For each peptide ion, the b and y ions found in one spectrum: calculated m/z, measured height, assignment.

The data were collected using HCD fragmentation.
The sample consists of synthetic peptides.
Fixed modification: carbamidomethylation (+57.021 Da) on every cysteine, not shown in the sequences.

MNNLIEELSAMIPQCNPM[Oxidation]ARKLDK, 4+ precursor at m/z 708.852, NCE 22
147.11	1	y1
246.09	1	b2
360.13	1	b3
473.22	3	b4
491.91	15	y12 3+
529.61	3	y13 3+
573.29	1	y14 3+
586.30	3	b5
596.97	2	y15 3+
625.98	2	y16 3+
663.67	1	y17 3+
688.84	1	y11 2+
706.69	1	y18 3+
715.34	2	b6
737.37	100	y12 2+
749.70	1	y19 3+
787.40	2	y20 3+
793.91	13	y13 2+
844.39	5	b7
859.43	13	y14 2+
863.11	1	y22 3+
894.95	5	y15 2+
938.47	9	y16 2+
957.47	2	b8
1115.54	5	b10
1246.58	6	b11
1359.66	1	b12

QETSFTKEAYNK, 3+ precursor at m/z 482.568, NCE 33
131.08	7	y2 2+
147.11	63	y1
258.11	10	b2
261.16	36	y2
376.70	29	y6 2+
424.22	33	y3
427.22	47	y7 2+
495.26	41	y4
500.76	71	y8 2+
544.27	100	y9 2+
594.80	69	y10 2+
624.30	68	y5
659.32	27	y11 2+
752.39	25	y6
853.44	23	y7

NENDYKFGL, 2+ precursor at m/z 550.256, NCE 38
132.10	83	y1
189.12	65	y2
244.09	54	b2
336.19	26	y3
464.29	100	y4
627.35	46	y5
742.38	16	y6

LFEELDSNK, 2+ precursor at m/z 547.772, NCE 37
147.11	21	y1
261.16	92	y2
261.16	92	b2
348.19	97	y3
390.20	8	b3
463.21	71	y4
519.24	6	b4
576.30	60	y5
705.34	57	y6
834.38	100	y7
834.39	100	b7
981.45	44	y8

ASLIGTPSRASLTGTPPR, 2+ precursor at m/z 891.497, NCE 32
159.08	10	b2
175.12	45	y1
272.16	38	b3
369.22	81	y3
442.27	9	b5
527.29	13	y5
528.30	11	y10 2+
620.34	36	y12 2+
628.34	9	y6
699.38	22	y14 2+
741.43	18	y7
755.91	12	b16 2+
755.92	12	y15 2+
812.46	13	y16 2+
828.46	20	y8
883.50	24	b9
899.49	23	y9
1041.57	7	b11
1154.65	17	b12
1239.68	13	y12
1255.70	10	b13
1413.77	100	b15